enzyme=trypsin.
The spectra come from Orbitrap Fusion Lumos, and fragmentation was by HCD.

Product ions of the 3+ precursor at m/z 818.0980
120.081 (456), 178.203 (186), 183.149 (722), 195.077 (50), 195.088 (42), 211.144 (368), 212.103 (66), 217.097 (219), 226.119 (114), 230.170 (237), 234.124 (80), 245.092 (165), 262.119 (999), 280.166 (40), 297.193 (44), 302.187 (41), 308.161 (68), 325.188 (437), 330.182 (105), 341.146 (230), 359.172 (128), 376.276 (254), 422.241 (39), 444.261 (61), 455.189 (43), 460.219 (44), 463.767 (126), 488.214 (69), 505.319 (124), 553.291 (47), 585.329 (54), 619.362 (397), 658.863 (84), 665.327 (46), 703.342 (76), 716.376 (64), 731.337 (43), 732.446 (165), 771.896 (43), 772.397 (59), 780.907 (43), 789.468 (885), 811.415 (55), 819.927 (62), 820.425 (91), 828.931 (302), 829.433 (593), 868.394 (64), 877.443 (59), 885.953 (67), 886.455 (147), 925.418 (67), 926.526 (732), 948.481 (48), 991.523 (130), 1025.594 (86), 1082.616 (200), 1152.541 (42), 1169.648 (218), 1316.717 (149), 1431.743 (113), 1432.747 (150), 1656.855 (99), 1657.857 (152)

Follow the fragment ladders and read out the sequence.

The precursor ion at m/z 818.0980 carries charge 3+, so its neutral mass is 2451.272 Da.

y series (read from the C-terminus; start 19.018, water plus a proton):
y1 376.276: +357.258 = K(+229.16)
y2 505.319: +129.043 = E
y3 619.362: +114.043 = N
y4 732.446: +113.084 = L/I
y5 789.468: +57.022 = G
y6 926.526: +137.058 = H
y7 1025.594: +99.068 = V
y8 1082.616: +57.022 = G
y9 1169.648: +87.032 = S
y10 1316.717: +147.069 = F
y11 1431.743: +115.026 = D
y13 1656.855: +225.112 = possibly P + Q (order not shown)
Beyond the last y ion, up to the whole peptide (MH+): 795.42 = an open gap

Starting from a proton (1.007), the b series reads from the N-terminus:
b2 262.119: +261.112 = possibly F + N (order not shown)
b3 359.172: +97.053 = P

Between the cleavages of b 359.172 and y 1656.855, by the precursor mass: 437.26 = an open gap

These steps get as far as {261.112}P{437.26}{225.112}DFSGVHGLNEK[TMT6plex], leaving the gaps open. L = Leu or Ile.

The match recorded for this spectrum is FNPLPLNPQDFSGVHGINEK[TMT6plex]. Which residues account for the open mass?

261.112: FN, 261.111 by calculation
437.26: LPLN, 437.264 by calculation
225.112: PQ, 225.111 by calculation
The whole peptide comes to 2451.275 Da, against 2451.272 measured.

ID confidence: confident
Peaks accounted for: 120.081 = immonium F, 183.149 = internal PL-CO, 195.088 = internal HG, 211.144 = internal PL, 212.103 = internal NP, 226.119 = internal PQ, 230.170 = tag ion, 234.124 = a(2), 245.092 = b(2)-NH3, 262.119 = b(2), 325.188 = internal NPL, 341.146 = internal PQD, 359.172 = b(3), 376.276 = y(1), 422.241 = internal NPLP, 455.189 = internal NPQD, 463.767 = y(6) 2+, 488.214 = internal PQDF, 505.319 = y(2), 585.329 = y(9) 2+, 619.362 = y(3), 658.863 = y(10) 2+, 665.327 = internal PLNPQD, 716.376 = y(11) 2+, 732.446 = y(4), 771.896 = y(12)-NH3 2+, 772.397 = y(12)-NH3 2+ isotope, 789.468 = y(5), 819.927 = y(13)-H2O 2+, 820.425 = y(13)-NH3 2+, 828.931 = y(13) 2+, 829.433 = y(13) 2+ isotope, 877.443 = y(14)-NH3 2+, 885.953 = y(14) 2+, 926.526 = y(6), 1025.594 = y(7), 1082.616 = y(8), 1169.648 = y(9), 1316.717 = y(10), 1431.743 = y(11), 1432.747 = y(11) isotope, 1656.855 = y(13), 1657.857 = y(13) isotope